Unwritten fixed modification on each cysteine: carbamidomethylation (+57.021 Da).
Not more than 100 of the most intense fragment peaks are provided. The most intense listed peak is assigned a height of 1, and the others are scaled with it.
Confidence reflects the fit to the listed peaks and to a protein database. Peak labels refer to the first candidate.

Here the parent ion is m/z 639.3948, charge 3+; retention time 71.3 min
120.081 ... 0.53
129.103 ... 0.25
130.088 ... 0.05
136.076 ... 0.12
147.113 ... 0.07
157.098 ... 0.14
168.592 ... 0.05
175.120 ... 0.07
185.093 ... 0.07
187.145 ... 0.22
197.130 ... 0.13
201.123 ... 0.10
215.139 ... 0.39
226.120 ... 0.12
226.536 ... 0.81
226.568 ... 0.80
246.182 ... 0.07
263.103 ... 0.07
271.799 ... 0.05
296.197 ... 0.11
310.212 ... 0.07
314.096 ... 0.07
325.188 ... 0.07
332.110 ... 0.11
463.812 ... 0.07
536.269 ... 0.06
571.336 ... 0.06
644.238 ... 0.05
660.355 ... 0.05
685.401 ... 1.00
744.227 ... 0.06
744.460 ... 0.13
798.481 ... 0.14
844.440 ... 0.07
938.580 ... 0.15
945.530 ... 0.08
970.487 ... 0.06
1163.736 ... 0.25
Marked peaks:
175.120 y1
187.145 a2
197.130 b2-H2O
215.139 b2
310.212 b3-H2O
325.188 internal PQV
744.460 y14++
938.580 y9
1163.736 y11
Candidate sequences:
* ITLTPQVPKPGVVNILAR (prob. 90%)
Elemental formula: C88H154N24O23 | Mass error: +0.4 ppm | From protein: AP-1 complex subunit gamma (FOMPIDRAFT_1023632, S8E7K4) | Residues: 736-753 | Observed mass: 1915.163 Da | Stretches of unproven order: I1-T2, L3-T4, P5-V7, P8-K9, P10-A17

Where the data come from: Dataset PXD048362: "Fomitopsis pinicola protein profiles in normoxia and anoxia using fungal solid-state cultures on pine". Species sampled: Fomitopsis pinicola. Peptides were produced with trypsin as the protease. MS used: Orbitrap Exploris 480.